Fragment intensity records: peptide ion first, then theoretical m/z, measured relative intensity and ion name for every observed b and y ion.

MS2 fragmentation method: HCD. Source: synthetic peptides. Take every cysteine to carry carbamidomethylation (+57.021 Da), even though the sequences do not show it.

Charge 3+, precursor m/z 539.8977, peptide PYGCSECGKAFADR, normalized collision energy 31
MZ: 175.119 | y: 166 | label: y(1)
MZ: 254.629 | y: 3 | label: y(4)++
MZ: 261.123 | y: 122 | label: b(2)
MZ: 290.146 | y: 24 | label: y(2)
MZ: 290.148 | y: 24 | label: y(5)++
MZ: 318.145 | y: 38 | label: b(3)
MZ: 354.195 | y: 13 | label: y(6)++
MZ: 361.183 | y: 74 | label: y(3)
MZ: 382.706 | y: 10 | label: y(7)++
MZ: 462.721 | y: 89 | label: y(8)++
MZ: 478.175 | y: 21 | label: b(4)
MZ: 508.251 | y: 162 | label: y(4)
MZ: 527.243 | y: 31 | label: y(9)++
MZ: 555.721 | y: 18 | label: b(10)++
MZ: 565.208 | y: 14 | label: b(5)
MZ: 570.759 | y: 155 | label: y(10)++
MZ: 579.289 | y: 281 | label: y(5)
MZ: 629.255 | y: 4 | label: b(11)++
MZ: 650.774 | y: 149 | label: y(11)++
MZ: 679.285 | y: 1000 | label: y(12)++
MZ: 694.250 | y: 14 | label: b(6)
MZ: 707.383 | y: 38 | label: y(6)
MZ: 722.287 | y: 20 | label: b(13)++
MZ: 760.816 | y: 689 | label: y(13)++
MZ: 764.405 | y: 115 | label: y(7)
MZ: 854.281 | y: 10 | label: b(7)
MZ: 911.302 | y: 7 | label: b(8)
MZ: 924.436 | y: 101 | label: y(8)
MZ: 1039.397 | y: 5 | label: b(9)
MZ: 1053.478 | y: 34 | label: y(9)
MZ: 1140.510 | y: 63 | label: y(10)
MZ: 1300.541 | y: 4 | label: y(11)
MZ: 1357.562 | y: 3 | label: y(12)

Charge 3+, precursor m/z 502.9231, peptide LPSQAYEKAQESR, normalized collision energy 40
MZ: 175.119 | y: 461 | label: y(1)
MZ: 211.144 | y: 120 | label: b(2)
MZ: 262.151 | y: 603 | label: y(2)
MZ: 359.696 | y: 172 | label: y(6)++
MZ: 391.194 | y: 238 | label: y(3)
MZ: 424.217 | y: 67 | label: y(7)++
MZ: 505.749 | y: 203 | label: y(8)++
MZ: 519.252 | y: 489 | label: y(4)
MZ: 541.267 | y: 309 | label: y(9)++
MZ: 590.289 | y: 1000 | label: y(5)
MZ: 605.297 | y: 110 | label: y(10)++
MZ: 648.813 | y: 487 | label: y(11)++
MZ: 697.339 | y: 138 | label: y(12)++
MZ: 718.384 | y: 603 | label: y(6)
MZ: 847.427 | y: 504 | label: y(7)
MZ: 1010.490 | y: 409 | label: y(8)
MZ: 1081.527 | y: 352 | label: y(9)
MZ: 1296.618 | y: 61 | label: y(11)

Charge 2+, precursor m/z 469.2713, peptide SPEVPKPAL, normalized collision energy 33
MZ: 132.102 | y: 119 | label: y(1)
MZ: 185.092 | y: 355 | label: b(2)
MZ: 203.139 | y: 33 | label: y(2)
MZ: 263.173 | y: 44 | label: y(5)++
MZ: 300.192 | y: 1000 | label: y(3)
MZ: 314.135 | y: 636 | label: b(3)
MZ: 368.205 | y: 7 | label: b(7)++
MZ: 403.724 | y: 15 | label: b(8)++
MZ: 413.203 | y: 95 | label: b(4)
MZ: 425.755 | y: 421 | label: y(8)++
MZ: 428.287 | y: 103 | label: y(4)
MZ: 525.340 | y: 789 | label: y(5)
MZ: 624.408 | y: 280 | label: y(6)
MZ: 753.451 | y: 168 | label: y(7)
MZ: 806.441 | y: 17 | label: b(8)
MZ: 850.503 | y: 18 | label: y(8)

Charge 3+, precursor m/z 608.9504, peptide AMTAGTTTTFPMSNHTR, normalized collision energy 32
MZ: 175.119 | y: 69 | label: y(1)
MZ: 203.085 | y: 217 | label: b(2)
MZ: 207.116 | y: 10 | label: y(3)++
MZ: 276.167 | y: 51 | label: y(2)
MZ: 304.133 | y: 104 | label: b(3)
MZ: 307.654 | y: 10 | label: y(5)++
MZ: 373.174 | y: 15 | label: y(6)++
MZ: 421.701 | y: 302 | label: y(7)++
MZ: 495.235 | y: 86 | label: y(8)++
MZ: 527.268 | y: 46 | label: y(4)
MZ: 545.759 | y: 23 | label: y(9)++
MZ: 596.282 | y: 39 | label: y(10)++
MZ: 614.300 | y: 155 | label: y(5)
MZ: 646.806 | y: 30 | label: y(11)++
MZ: 697.330 | y: 24 | label: y(12)++
MZ: 725.841 | y: 52 | label: y(13)++
MZ: 745.341 | y: 123 | label: y(6)
MZ: 811.883 | y: 25 | label: y(15)++
MZ: 842.394 | y: 1000 | label: y(7)
MZ: 989.462 | y: 201 | label: y(8)
MZ: 1090.510 | y: 124 | label: y(9)
MZ: 1191.557 | y: 75 | label: y(10)
MZ: 1292.605 | y: 32 | label: y(11)

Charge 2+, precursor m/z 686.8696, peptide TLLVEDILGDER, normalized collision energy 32
MZ: 175.119 | y: 86 | label: y(1)
MZ: 215.139 | y: 1000 | label: b(2)
MZ: 304.162 | y: 424 | label: y(2)
MZ: 328.223 | y: 505 | label: b(3)
MZ: 419.188 | y: 34 | label: y(3)
MZ: 427.292 | y: 52 | label: b(4)
MZ: 476.210 | y: 285 | label: y(4)
MZ: 556.334 | y: 19 | label: b(5)
MZ: 589.294 | y: 273 | label: y(5)
MZ: 671.361 | y: 37 | label: b(6)
MZ: 702.378 | y: 248 | label: y(6)
MZ: 784.445 | y: 15 | label: b(7)
MZ: 817.405 | y: 327 | label: y(7)
MZ: 946.448 | y: 814 | label: y(8)
MZ: 1045.516 | y: 656 | label: y(9)
MZ: 1158.600 | y: 448 | label: y(10)
MZ: 1271.684 | y: 6 | label: y(11)

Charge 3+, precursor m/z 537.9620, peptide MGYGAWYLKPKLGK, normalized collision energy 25
MZ: 147.113 | y: 5 | label: y(1)
MZ: 189.069 | y: 106 | label: b(2)
MZ: 204.134 | y: 18 | label: y(2)
MZ: 271.687 | y: 2 | label: y(5)++
MZ: 317.218 | y: 13 | label: y(3)
MZ: 335.734 | y: 5 | label: y(6)++
MZ: 352.133 | y: 25 | label: b(3)
MZ: 392.276 | y: 3 | label: y(7)++
MZ: 409.154 | y: 4 | label: b(4)
MZ: 445.313 | y: 2 | label: y(4)
MZ: 473.808 | y: 11 | label: y(8)++
MZ: 480.191 | y: 3 | label: b(5)
MZ: 542.366 | y: 68 | label: y(5)
MZ: 566.847 | y: 46 | label: y(9)++
MZ: 602.366 | y: 35 | label: y(10)++
MZ: 630.877 | y: 256 | label: y(11)++
MZ: 666.270 | y: 4 | label: b(6)
MZ: 670.461 | y: 31 | label: y(6)
MZ: 704.876 | y: 2 | label: b(12)++
MZ: 712.408 | y: 323 | label: y(12)++
MZ: 733.387 | y: 3 | label: b(13)++
MZ: 740.919 | y: 1000 | label: y(13)++
MZ: 783.545 | y: 30 | label: y(7)
MZ: 829.334 | y: 4 | label: b(7)
MZ: 942.418 | y: 2 | label: b(8)
MZ: 946.608 | y: 27 | label: y(8)
MZ: 1132.688 | y: 8 | label: y(9)
MZ: 1260.746 | y: 2 | label: y(11)

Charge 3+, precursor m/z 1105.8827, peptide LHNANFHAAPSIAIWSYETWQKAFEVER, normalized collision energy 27
MZ: 175.119 | y: 565 | label: y(1)
MZ: 251.150 | y: 745 | label: b(2)
MZ: 304.162 | y: 140 | label: y(2)
MZ: 365.193 | y: 197 | label: b(3)
MZ: 403.230 | y: 186 | label: y(3)
MZ: 436.230 | y: 214 | label: b(4)
MZ: 532.273 | y: 199 | label: y(4)
MZ: 550.273 | y: 213 | label: b(5)
MZ: 580.783 | y: 110 | label: b(11)++
MZ: 637.325 | y: 183 | label: b(12)++
MZ: 647.333 | y: 207 | label: y(10)++
MZ: 672.844 | y: 1000 | label: b(13)++
MZ: 679.341 | y: 394 | label: y(5)
MZ: 697.342 | y: 373 | label: b(6)
MZ: 729.386 | y: 464 | label: b(14)++
MZ: 750.378 | y: 458 | label: y(6)
MZ: 793.386 | y: 111 | label: y(12)++
MZ: 822.426 | y: 167 | label: b(15)++
MZ: 834.401 | y: 379 | label: b(7)
MZ: 836.902 | y: 216 | label: y(13)++
MZ: 865.942 | y: 254 | label: b(16)++
MZ: 878.473 | y: 461 | label: y(7)
MZ: 905.438 | y: 449 | label: b(8)
MZ: 929.942 | y: 246 | label: y(14)++
MZ: 976.475 | y: 623 | label: b(9)
MZ: 1006.532 | y: 320 | label: y(8)
MZ: 1062.519 | y: 174 | label: b(19)++
MZ: 1078.544 | y: 185 | label: y(17)++
MZ: 1170.587 | y: 295 | label: y(19)++
MZ: 1192.611 | y: 334 | label: y(9)
MZ: 1206.105 | y: 232 | label: y(20)++
MZ: 1241.624 | y: 167 | label: y(21)++
MZ: 1283.635 | y: 134 | label: b(22)++
MZ: 1293.659 | y: 311 | label: y(10)
MZ: 1310.153 | y: 228 | label: y(22)++
MZ: 1344.681 | y: 157 | label: b(13)
MZ: 1422.701 | y: 268 | label: y(11)
MZ: 1440.709 | y: 124 | label: y(24)++
MZ: 1585.765 | y: 118 | label: y(12)
MZ: 1672.797 | y: 244 | label: y(13)

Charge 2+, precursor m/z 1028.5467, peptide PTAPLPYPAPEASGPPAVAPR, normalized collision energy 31
MZ: 175.119 | y: 36 | label: y(1)
MZ: 199.108 | y: 49 | label: b(2)
MZ: 270.145 | y: 205 | label: b(3)
MZ: 272.172 | y: 114 | label: y(2)
MZ: 343.209 | y: 68 | label: y(3)
MZ: 367.198 | y: 148 | label: b(4)
MZ: 442.277 | y: 20 | label: y(4)
MZ: 480.282 | y: 237 | label: b(5)
MZ: 574.807 | y: 277 | label: y(12)++
MZ: 577.334 | y: 24 | label: b(6)
MZ: 658.852 | y: 323 | label: y(14)++
MZ: 707.420 | y: 86 | label: y(7)
MZ: 740.383 | y: 209 | label: y(15)++
MZ: 740.398 | y: 209 | label: b(7)
MZ: 764.441 | y: 58 | label: y(8)
MZ: 788.910 | y: 434 | label: y(16)++
MZ: 845.452 | y: 56 | label: y(17)++
MZ: 851.473 | y: 94 | label: y(9)
MZ: 893.978 | y: 225 | label: y(18)++
MZ: 908.488 | y: 54 | label: b(9)
MZ: 922.510 | y: 95 | label: y(10)
MZ: 929.497 | y: 99 | label: y(19)++
MZ: 1148.606 | y: 426 | label: y(12)
MZ: 1219.643 | y: 79 | label: y(13)
MZ: 1316.696 | y: 1000 | label: y(14)
MZ: 1479.759 | y: 91 | label: y(15)
MZ: 1576.812 | y: 731 | label: y(16)
MZ: 1689.896 | y: 54 | label: y(17)
MZ: 1786.949 | y: 49 | label: y(18)